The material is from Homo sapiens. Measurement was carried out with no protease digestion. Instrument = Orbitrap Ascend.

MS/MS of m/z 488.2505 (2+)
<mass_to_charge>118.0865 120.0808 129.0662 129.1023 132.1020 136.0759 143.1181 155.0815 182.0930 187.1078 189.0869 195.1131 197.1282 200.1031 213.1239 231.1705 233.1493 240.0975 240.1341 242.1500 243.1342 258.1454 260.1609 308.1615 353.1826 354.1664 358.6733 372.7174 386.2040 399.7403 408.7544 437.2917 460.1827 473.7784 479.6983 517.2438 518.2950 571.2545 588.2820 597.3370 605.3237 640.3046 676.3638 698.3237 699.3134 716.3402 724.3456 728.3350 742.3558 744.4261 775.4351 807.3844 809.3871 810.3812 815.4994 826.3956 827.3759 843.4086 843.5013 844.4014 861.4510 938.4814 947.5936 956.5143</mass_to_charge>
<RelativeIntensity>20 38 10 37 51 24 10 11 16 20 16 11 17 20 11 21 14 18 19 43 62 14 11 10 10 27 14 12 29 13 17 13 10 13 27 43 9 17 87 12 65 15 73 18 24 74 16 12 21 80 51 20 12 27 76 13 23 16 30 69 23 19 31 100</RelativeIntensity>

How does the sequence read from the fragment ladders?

Precursor m/z 488.2505 at 2+ works out to 974.486 Da neutral mass.

Beginning at a proton (1.007), read the b ions from the N-terminus:
b2 258.1454: +257.1381 = maybe E + K, or R + T; order not shown
b3 386.2040: +128.0586 = Q
b4 517.2438: +131.0398 = M
b5 588.2820: +71.0382 = A
b6 716.3402: +128.0582 = Q
b7 844.4014: +128.0612 = Q
Interval from the last b ion to the full peptide (MH+ less H2O): 113.08 = L/I

That gives [gap 257.1381]QMAQQL; these steps do not settle the rest. L = Leu or Ile.

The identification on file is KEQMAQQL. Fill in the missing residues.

Gap 257.1381 -> KE (257.138)
The whole peptide comes to 974.486 Da, against 974.486 measured.

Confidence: almost certain
Peak labels:
- y1, 132.1020
- b2-H2O, 240.1341
- y2-H2O, 242.1500
- y2-NH3, 243.1342
- b2, 258.1454
- y2, 260.1609
- b6++, 358.6733
- b3, 386.2040
- b4, 517.2438
- b5-NH3, 571.2545
- b5, 588.2820
- b6-H2O, 698.3237
- b6-NH3, 699.3134
- b6, 716.3402
- b7-H2O, 826.3956
- b7-NH3, 827.3759
- b7, 844.4014